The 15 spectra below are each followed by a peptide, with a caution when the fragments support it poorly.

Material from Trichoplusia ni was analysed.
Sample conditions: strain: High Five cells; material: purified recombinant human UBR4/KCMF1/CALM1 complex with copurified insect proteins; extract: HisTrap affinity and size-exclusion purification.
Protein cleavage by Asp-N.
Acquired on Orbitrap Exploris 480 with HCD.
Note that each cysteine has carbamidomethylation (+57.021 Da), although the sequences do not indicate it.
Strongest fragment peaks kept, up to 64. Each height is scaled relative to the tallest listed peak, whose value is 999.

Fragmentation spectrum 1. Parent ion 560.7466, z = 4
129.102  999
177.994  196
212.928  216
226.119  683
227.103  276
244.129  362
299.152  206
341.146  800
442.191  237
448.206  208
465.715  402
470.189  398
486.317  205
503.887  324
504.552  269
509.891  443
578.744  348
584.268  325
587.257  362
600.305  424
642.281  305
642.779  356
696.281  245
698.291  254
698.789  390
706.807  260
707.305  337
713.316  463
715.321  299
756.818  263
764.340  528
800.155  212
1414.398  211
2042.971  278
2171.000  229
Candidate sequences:
1. DKPGADEPEQQDNTDCHRK | good, 90%
Precursor error: +0.6 ppm | Share of listed intensity explained: 68% | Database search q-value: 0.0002 | Source protein: Polycomb group RING finger protein 3 (LOC113499716, A0A7E5W787) | Order not fixed by the main ion series: D1-K2, P3-D6, P8-Q10, Q11-D12, N13-D15, C16-K19
Identified fragments: 600.305 = y4, 465.715 = y7^2, 587.257 = y9^2, 764.340 = y12^2, 509.891 = y12^3, 244.129 = b2, 584.268 = b6, 713.316 = b7, 129.102 = y1-H2O, 578.744 = y9-NH3^2, 642.281 = y10-H2O^2, 642.779 = y10-NH3^2, 706.807 = y11-H2O^2, 226.119 = b2-H2O, 227.103 = b2-NH3, 696.281 = b7-NH3, 341.146 = internal-PGAD, 470.189 = internal-PGADE, 707.305 = y11-H2O^2 M+1

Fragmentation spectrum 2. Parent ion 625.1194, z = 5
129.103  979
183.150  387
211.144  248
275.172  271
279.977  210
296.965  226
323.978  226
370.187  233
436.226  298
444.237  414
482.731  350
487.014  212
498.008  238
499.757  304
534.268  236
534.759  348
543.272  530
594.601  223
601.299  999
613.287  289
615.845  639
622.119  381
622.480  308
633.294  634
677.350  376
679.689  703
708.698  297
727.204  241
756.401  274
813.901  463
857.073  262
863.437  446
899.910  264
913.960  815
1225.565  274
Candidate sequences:
1. DKRDLQNQSPLTVSSVKASSSSSNSKDGAK | good, 90%
Precursor error: -1.3 ppm | Share of listed intensity explained: 52% | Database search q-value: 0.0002 | Source protein: HECT-type E3 ubiquitin transferase (LOC113492745, A0A7E5VD20) | Order not fixed by the main ion series: D1-Q6, N7-Q8, P10-L11, S14-K17, A18-D27, G28-K30
Identified fragments: 275.172 = y3, 1225.565 = y13, 613.287 = y13^2, 813.901 = y17^2, 863.437 = y18^2, 913.960 = y19^2, 679.689 = y21^3, 708.698 = y22^3, 756.401 = b6, 499.757 = b8^2, 543.272 = b9^2, 129.103 = y1-H2O, 370.187 = b6-NH3^2, 534.268 = b9-H2O^2, 534.759 = b9-NH3^2, 183.150 = internal-PL-CO, 211.144 = internal-PL

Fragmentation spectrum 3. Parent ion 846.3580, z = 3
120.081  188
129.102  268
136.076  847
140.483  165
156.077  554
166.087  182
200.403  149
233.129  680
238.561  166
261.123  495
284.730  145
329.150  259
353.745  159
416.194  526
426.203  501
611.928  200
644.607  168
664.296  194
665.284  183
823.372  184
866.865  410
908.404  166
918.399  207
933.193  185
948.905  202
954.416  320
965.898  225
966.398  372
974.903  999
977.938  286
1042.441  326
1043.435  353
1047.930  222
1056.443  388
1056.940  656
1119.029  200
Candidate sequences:
1. DTPEDHSVHQSRDDQSNYPYF | good, 90%
Precursor error: -0.2 ppm | Share of listed intensity explained: 43% | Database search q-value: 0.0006 | Source protein: Uncharacterized protein LOC113498449 (LOC113498449, A0A7E5W0W7) | Order not fixed by the main ion series: D1-E4, D5-D14, Q15-N17
Identified fragments: 166.087 = y1, 329.150 = y2, 426.203 = y3, 918.399 = y7, 1047.930 = y17^2, 974.903 = b17^2, 1056.443 = b18^2, 965.898 = b17-H2O^2, 966.398 = b17-NH3^2, 120.081 = imm F, 136.076 = imm Y, 1056.940 = b18^2 M+1

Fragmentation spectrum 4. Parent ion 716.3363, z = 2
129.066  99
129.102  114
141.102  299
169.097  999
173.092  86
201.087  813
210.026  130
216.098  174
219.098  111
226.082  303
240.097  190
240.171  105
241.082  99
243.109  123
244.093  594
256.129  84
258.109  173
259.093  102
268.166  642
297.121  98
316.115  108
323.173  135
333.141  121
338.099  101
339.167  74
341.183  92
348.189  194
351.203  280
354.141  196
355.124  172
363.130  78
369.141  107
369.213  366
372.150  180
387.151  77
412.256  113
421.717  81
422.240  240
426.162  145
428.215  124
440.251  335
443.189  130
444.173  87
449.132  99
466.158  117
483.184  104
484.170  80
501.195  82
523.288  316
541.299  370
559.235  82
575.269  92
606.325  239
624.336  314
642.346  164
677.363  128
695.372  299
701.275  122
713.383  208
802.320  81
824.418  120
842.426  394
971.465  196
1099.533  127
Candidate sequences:
1. PAVTATTAEEQNEA | firm, 99%
Precursor error: +3.9 ppm | Share of listed intensity explained: 78% | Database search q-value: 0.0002 | Source protein: Mediator of RNA polymerase II transcription subunit 15 isoform X1 (LOC113502404, A0A7E5WGE0) | Order not fixed by the main ion series: P1-A2, E13-A14
Identified fragments: 219.098 = y2, 333.141 = y3, 169.097 = b2, 268.166 = b3, 369.213 = b4, 440.251 = b5, 541.299 = b6, 642.346 = b7, 713.383 = b8, 842.426 = b9, 971.465 = b10, 1099.533 = b11, 201.087 = y2-H2O, 316.115 = y3-NH3, 443.189 = y4-H2O, 444.173 = y4-NH3, 701.275 = y6-H2O, 351.203 = b4-H2O, 422.240 = b5-H2O, 523.288 = b6-H2O, 624.336 = b7-H2O, 695.372 = b8-H2O, 824.418 = b9-H2O, 141.102 = a2, 240.171 = a3, 412.256 = a5, 173.092 = internal-TA, 216.098 = internal-NE-CO, 226.082 = internal-NE-H2O, 240.097 = internal-EQ-H2O, 241.082 = internal-EE-H2O, 243.109 = internal-QN, 244.093 = internal-NE, 258.109 = internal-EQ, 259.093 = internal-EE, 354.141 = internal-EQN-H2O, 369.141 = internal-EEQ-H2O, 372.150 = internal-EQN, 387.151 = internal-EEQ, 501.195 = internal-EEQN

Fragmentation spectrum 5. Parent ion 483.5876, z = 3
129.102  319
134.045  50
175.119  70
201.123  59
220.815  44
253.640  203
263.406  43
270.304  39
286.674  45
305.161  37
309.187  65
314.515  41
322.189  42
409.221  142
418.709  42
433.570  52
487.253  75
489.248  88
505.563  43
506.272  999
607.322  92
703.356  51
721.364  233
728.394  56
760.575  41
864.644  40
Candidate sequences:
1. DKKDLQNTPSFR | firm, 99%
Precursor error: -0.7 ppm | Share of listed intensity explained: 69% | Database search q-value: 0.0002 | Source protein: Cyclin-K (LOC113500279, A0A7E5W9C4) | Order not fixed by the main ion series: D1-D4, L5-Q6
Identified fragments: 175.119 = y1, 322.189 = y2, 409.221 = y3, 506.272 = y4, 253.640 = y4^2, 607.322 = y5, 721.364 = y6, 487.253 = b4, 728.394 = b6, 305.161 = y2-NH3, 489.248 = y4-NH3, 703.356 = y6-H2O

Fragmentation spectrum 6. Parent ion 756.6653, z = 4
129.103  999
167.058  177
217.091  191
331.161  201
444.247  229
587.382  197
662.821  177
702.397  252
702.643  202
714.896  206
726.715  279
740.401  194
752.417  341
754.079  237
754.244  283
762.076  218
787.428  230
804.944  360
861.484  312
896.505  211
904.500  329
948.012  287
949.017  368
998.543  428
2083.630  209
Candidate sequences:
1. DSKIKQSQLTSSLSKVRKMDVEKSTLS | good, 90%
Precursor error: -0.4 ppm | Share of listed intensity explained: 29% | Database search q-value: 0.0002 | Source protein: Uncharacterized protein LOC113501752 (LOC113501752, A0A7E5WDI8) | Order not fixed by the main ion series: D1-K3, K5-S7, Q8-L9, S12-S14, K15-S27
Identified fragments: 904.500 = y16^2, 948.012 = y17^2, 998.543 = y18^2, 331.161 = b3, 444.247 = b4, 787.428 = b7, 752.417 = b14^2

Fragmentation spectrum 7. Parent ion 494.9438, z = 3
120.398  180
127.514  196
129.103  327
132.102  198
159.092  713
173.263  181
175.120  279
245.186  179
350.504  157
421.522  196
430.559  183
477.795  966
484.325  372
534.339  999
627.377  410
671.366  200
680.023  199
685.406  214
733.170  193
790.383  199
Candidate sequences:
1. DNWITNRVPLVR | good, 90%
Precursor error: -0.5 ppm | Share of listed intensity explained: 57% | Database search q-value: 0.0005 | Source protein: Spectrin beta chain, non-erythrocytic 1 isoform X1 (LOC113507246, A0A7E5WZP3) | Order not fixed by the main ion series: D1-N2, T5-V8, P9-V11
Identified fragments: 175.120 = y1, 484.325 = y4, 477.795 = y8^2, 534.339 = y9^2, 627.377 = y10^2, 159.092 = imm W

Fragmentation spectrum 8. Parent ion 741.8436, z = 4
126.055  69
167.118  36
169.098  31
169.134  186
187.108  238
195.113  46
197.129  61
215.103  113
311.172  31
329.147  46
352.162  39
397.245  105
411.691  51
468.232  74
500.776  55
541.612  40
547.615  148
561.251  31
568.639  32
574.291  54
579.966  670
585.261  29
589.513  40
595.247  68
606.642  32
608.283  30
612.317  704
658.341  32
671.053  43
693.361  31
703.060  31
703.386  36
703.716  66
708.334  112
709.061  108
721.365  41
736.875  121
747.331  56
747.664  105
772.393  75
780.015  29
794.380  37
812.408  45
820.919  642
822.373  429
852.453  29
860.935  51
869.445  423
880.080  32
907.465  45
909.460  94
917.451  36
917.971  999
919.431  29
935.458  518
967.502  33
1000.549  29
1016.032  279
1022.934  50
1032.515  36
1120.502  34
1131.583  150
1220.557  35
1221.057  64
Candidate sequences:
1. DVNPVNSDSSFAEHTNTQHERAMPPIA | tentative, 55%
Identified fragments: 397.245 = y4, 1220.557 = y22^2, 215.103 = b2, 329.147 = b3, 1131.583 = y10-H2O, 708.334 = b7-H2O, 187.108 = a2, 1221.057 = y22^2 M+1

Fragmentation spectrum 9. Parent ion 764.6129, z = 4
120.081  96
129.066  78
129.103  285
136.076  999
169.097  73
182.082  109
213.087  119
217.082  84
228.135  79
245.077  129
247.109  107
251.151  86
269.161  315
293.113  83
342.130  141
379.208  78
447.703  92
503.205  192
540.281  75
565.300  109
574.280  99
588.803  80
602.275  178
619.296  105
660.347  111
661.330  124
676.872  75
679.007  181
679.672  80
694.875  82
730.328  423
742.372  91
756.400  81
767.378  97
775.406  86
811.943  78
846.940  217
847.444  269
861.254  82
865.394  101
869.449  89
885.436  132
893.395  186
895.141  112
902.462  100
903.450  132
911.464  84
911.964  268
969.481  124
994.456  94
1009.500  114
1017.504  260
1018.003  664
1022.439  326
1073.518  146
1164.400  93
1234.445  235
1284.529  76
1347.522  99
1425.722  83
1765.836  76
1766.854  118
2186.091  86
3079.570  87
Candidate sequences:
1. DRACVQYEPDEPSYQRVTSITYQHL | good, 90%
Precursor error: +2.7 ppm | Share of listed intensity explained: 44% | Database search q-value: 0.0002 | Source protein: 28S ribosomal protein S22, mitochondrial (LOC113491756, A0A7E5V8U9) | Order not fixed by the main ion series: D1-C4, P9-D10, P12-I20, T21-Q23, H24-L25
Identified fragments: 269.161 = y2, 661.330 = y5, 846.940 = y14^2, 911.464 = y15^2, 1017.504 = y17^2, 503.205 = b4, 602.275 = b5, 730.328 = b6, 893.395 = b7, 1022.439 = b8, 251.151 = y2-H2O, 379.208 = y3-H2O, 756.400 = y6-H2O, 902.462 = y15-H2O^2, 1073.518 = y18-NH3^2, 574.280 = a5, 342.130 = internal-EPD, 136.076 = imm Y, 847.444 = y14^2 M+1

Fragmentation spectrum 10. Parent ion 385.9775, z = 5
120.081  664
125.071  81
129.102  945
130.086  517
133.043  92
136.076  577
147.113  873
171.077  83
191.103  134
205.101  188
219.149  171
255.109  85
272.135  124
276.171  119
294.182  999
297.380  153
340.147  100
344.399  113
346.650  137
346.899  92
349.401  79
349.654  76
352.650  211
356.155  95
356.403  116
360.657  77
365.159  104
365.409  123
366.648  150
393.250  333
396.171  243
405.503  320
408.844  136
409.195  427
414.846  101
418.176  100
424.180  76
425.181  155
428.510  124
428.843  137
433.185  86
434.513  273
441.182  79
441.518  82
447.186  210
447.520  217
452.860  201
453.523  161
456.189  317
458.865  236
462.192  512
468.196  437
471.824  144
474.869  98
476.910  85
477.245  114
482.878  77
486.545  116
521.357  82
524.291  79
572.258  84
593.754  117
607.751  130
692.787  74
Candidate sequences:
1. DRHYCGKCHSTMVFK | firm, 99%
Precursor error: +0.8 ppm | Share of listed intensity explained: 56% | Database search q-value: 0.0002 | Order not fixed by the main ion series: D1-R2, G6-H9
Identified fragments: 147.113 = y1, 294.182 = y2, 393.250 = y3, 524.291 = y4, 272.135 = b2, 409.195 = b3, 205.101 = b3^2, 572.258 = b4, 366.648 = b5^2, 607.751 = b9^2, 405.503 = b9^3, 434.513 = b10^3, 468.196 = b11^3, 129.102 = y1-H2O, 130.086 = y1-NH3, 276.171 = y2-H2O, 255.109 = b2-NH3, 692.787 = b11-H2O^2, 120.081 = imm F, 133.043 = imm C(cam), 136.076 = imm Y

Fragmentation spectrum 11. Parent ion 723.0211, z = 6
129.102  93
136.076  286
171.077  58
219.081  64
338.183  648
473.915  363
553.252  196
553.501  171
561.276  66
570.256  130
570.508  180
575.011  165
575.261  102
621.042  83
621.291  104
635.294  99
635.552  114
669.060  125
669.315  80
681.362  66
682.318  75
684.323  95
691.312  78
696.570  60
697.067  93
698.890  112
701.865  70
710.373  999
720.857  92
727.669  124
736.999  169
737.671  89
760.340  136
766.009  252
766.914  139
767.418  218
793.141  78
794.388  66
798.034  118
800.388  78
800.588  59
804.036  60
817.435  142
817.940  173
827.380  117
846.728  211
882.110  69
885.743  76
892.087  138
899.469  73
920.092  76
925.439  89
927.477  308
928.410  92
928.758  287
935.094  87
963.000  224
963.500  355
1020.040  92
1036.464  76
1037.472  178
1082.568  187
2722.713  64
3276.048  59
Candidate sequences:
1. DMFRKNEEVYGVHSTYDHSLAGYTLPLQRKDTQDYR | good, 90%
Precursor error: +3.9 ppm | Share of listed intensity explained: 50% | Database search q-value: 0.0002 | Source protein: Ataxin-2-like protein (LOC113495904, A0A7E5VQT9) | Order not fixed by the main ion series: D1-D17, G22-Y23, P26-R29, K30-D31, T32-D34, Y35-R36
Identified fragments: 338.183 = y2, 682.318 = y5, 925.439 = y7, 710.373 = y11^2, 473.915 = y11^3, 766.914 = y12^2, 817.435 = y13^2, 927.477 = y15^2, 963.000 = y16^2, 1036.464 = b17^2, 691.312 = b17^3, 736.999 = b18^3, 766.009 = b19^3, 827.380 = b21^3, 701.865 = y11-NH3^2, 219.081 = a2, 136.076 = imm Y, 767.418 = y12^2 M+1, 817.940 = y13^2 M+1, 963.500 = y16^2 M+1

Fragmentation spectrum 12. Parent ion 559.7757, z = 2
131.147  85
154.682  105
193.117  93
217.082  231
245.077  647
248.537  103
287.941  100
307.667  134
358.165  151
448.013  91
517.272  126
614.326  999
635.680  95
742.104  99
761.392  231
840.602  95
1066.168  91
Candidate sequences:
1. DELFPAAAER | good, 90%
Precursor error: -3.2 ppm | Share of listed intensity explained: 72% | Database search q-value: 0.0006 | Source protein: Nuclear pore complex protein Nup133 (LOC113492995, A0A7E5VE26) | Order not fixed by the main ion series: D1-E2, A6-R10
Identified fragments: 517.272 = y5, 614.326 = y6, 307.667 = y6^2, 761.392 = y7, 245.077 = b2, 358.165 = b3, 217.082 = a2

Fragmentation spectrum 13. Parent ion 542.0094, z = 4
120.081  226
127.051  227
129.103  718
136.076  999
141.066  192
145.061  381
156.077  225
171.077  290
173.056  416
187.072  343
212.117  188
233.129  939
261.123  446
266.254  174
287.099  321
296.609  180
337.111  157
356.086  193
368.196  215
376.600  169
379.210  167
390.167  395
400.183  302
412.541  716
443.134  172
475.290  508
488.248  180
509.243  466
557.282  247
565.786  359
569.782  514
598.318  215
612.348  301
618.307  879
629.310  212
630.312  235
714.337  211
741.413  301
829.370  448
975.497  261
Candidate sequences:
1. DGNLKADDTPYEAYHKQLS | firm, 99%
Precursor error: +0.6 ppm | Share of listed intensity explained: 63% | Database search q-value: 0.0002 | Source protein: Conserved oligomeric Golgi complex subunit 3 (LOC113496363, A0A7E5VSN1) | Order not fixed by the main ion series: D1-G2, K5-D7, E12-Y14, K16-S19
Identified fragments: 475.290 = y4, 612.348 = y5, 975.497 = y8, 488.248 = y8^2, 569.782 = y9^2, 618.307 = y10^2, 412.541 = y10^3, 173.056 = b2, 287.099 = b3, 400.183 = b4, 714.337 = b7, 829.370 = b8, 145.061 = a2, 187.072 = internal-AD, 233.129 = internal-PY-CO, 261.123 = internal-PY, 390.167 = internal-PYE, 557.282 = internal-YHKQ, 136.076 = imm Y

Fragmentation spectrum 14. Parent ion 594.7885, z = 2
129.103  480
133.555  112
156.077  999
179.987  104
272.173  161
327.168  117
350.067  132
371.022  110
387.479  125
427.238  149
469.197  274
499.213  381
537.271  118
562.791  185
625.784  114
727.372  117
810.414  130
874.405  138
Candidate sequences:
1. DAKM(ox)DKSQIH | good, 90%
Precursor error: +1.7 ppm | Share of listed intensity explained: 43% | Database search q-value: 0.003 | Order not fixed by the main ion series: A2-K3, D5-I9
Identified fragments: 156.077 = y1, 727.372 = y6, 874.405 = y7, 537.271 = y9^2, 810.414 = y7-CH4SO, 562.791 = p-CH4SO^2

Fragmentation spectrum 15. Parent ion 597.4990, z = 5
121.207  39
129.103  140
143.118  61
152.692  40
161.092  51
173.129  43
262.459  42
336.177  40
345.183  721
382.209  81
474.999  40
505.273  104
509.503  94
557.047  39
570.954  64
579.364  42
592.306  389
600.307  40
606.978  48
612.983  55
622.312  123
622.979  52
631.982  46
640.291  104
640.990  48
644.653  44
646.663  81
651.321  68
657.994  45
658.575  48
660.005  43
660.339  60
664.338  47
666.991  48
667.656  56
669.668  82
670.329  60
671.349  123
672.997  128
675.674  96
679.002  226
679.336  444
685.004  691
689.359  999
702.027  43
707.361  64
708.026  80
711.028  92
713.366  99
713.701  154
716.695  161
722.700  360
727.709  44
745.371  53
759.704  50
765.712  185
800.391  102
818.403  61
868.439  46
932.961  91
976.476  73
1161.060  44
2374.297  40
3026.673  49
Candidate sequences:
1. DYKDRRNESDKKSIESTIEPSSRTAA | good, 90%
Precursor error: -1.9 ppm | Share of listed intensity explained: 56% | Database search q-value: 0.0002 | Source protein: Protein PRRC2C-like (LOC113493000, A0A7E5VE28) | Order not fixed by the main ion series: D1-D10, K11-I14, S22-T24
Identified fragments: 161.092 = y2, 505.273 = y5, 592.306 = y6, 689.359 = y7, 345.183 = y7^2, 818.403 = y8, 640.291 = b10^2, 868.439 = b14^2, 932.961 = b15^2, 622.312 = b15^3, 976.476 = b16^2, 651.321 = b16^3, 685.004 = b17^3, 722.700 = b18^3, 765.712 = b19^3, 671.349 = y7-H2O, 336.177 = y7-H2O^2, 800.391 = y8-H2O, 600.307 = internal-PSSRTA